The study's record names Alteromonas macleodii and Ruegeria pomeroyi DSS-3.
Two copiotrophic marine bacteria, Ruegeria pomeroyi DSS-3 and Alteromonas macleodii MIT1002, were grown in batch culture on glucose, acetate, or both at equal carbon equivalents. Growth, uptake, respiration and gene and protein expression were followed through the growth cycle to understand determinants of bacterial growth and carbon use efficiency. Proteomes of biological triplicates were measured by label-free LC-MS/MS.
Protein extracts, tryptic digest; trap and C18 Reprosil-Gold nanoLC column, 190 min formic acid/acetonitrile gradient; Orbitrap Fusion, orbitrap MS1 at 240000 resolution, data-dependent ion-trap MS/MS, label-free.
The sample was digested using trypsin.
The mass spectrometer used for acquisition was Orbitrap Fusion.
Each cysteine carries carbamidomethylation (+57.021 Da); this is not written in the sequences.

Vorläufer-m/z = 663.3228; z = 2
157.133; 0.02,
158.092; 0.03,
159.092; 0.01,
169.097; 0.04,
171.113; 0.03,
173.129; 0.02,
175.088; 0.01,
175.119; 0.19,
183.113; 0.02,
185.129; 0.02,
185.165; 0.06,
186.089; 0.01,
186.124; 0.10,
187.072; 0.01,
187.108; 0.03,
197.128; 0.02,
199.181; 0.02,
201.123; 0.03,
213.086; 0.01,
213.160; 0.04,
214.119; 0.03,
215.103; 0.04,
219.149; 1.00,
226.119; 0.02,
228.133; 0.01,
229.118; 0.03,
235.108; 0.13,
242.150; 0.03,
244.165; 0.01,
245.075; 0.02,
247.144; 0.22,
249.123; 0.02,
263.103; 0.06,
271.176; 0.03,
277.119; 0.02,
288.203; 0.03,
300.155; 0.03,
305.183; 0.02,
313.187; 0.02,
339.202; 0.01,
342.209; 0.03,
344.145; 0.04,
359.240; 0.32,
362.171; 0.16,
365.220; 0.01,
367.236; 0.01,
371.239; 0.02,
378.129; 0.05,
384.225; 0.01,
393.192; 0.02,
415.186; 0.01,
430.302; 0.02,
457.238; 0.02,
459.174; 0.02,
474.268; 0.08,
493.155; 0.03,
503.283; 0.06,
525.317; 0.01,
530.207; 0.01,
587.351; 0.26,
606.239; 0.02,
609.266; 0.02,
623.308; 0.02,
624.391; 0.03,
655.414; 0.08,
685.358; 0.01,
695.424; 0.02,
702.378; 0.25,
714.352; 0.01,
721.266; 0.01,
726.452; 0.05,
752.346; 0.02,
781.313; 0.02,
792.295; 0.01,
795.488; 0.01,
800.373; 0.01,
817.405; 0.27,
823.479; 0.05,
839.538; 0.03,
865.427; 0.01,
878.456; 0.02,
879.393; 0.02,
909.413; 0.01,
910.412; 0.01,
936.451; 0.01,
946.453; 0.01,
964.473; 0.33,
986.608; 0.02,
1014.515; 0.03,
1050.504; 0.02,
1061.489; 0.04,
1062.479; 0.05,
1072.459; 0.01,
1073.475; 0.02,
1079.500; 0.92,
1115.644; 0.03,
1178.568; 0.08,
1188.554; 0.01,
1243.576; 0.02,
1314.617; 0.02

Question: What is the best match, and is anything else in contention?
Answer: FVDFDDLDALR (99%)

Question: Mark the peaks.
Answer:
157.13: internal-AL-CO
158.09: y1-NH3
175.12: y1
185.13: internal-AL
187.07: internal-DA
187.11: internal-VD-CO
201.12: internal-DL-CO
215.10: internal-VD
219.15: a2
229.12: internal-DL
235.11: internal-DF-CO
247.14: b2
263.10: internal-DF
271.18: y2-NH3
288.20: y2
300.16: internal-LDA
342.21: y3-NH3
344.15: internal-DDL
359.24: y3
362.17: b3
378.13: internal-DFD
457.24: y4-NH3
459.17: internal-DDLD
474.27: y4
493.16: internal-DFDD
587.35: y5
685.36: y6-NH3
702.38: y6
800.37: y7-NH3
817.41: y7
964.47: y8
1061.49: y9-H2O
1062.48: y9-NH3
1079.50: y9
1178.57: y10

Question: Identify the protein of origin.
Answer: O-acetylhomoserine aminocarboxypropyltransferase (SPO1431, Q5LTI3, Ruegeria pomeroyi), residues 133 to 143.

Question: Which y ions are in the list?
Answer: y1, y2, y3, y4, y5, y6, y7, y8, y9 and y10.